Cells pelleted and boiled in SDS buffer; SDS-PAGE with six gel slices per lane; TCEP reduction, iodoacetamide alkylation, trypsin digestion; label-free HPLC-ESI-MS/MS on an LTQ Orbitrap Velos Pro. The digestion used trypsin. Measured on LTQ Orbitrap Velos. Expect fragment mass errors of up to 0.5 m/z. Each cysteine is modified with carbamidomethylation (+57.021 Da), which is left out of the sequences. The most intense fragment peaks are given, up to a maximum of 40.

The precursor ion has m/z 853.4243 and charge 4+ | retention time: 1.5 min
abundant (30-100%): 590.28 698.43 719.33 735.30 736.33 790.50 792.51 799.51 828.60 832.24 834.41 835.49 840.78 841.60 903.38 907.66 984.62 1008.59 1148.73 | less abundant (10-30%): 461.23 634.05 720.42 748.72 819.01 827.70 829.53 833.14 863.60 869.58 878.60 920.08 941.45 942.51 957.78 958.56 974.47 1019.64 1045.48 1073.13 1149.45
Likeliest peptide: TPGHPEVGYTAGVETTTGPLGQGIANAVGM[+15.9949]AIAEK
Est. probability: 60%
Measured neutral mass: 3409.668 Da
Explained peaks: y7+ = 735.30, y17++ = 828.60, y8+ = 834.41, y19++ = 907.66, y21++ = 1008.59, b14++ = 698.43, y8+ isotope = 835.49, y7+ isotope = 736.33, b16++ = 799.51, b20-H2O++ = 974.47, y10+ = 1019.64, y22++ = 1073.13, y20++ = 957.78, b13++ = 634.05, b18-H2O++ = 869.58, b12-H2O+ = 1149.45, b15++ = 748.72, b18++ = 878.60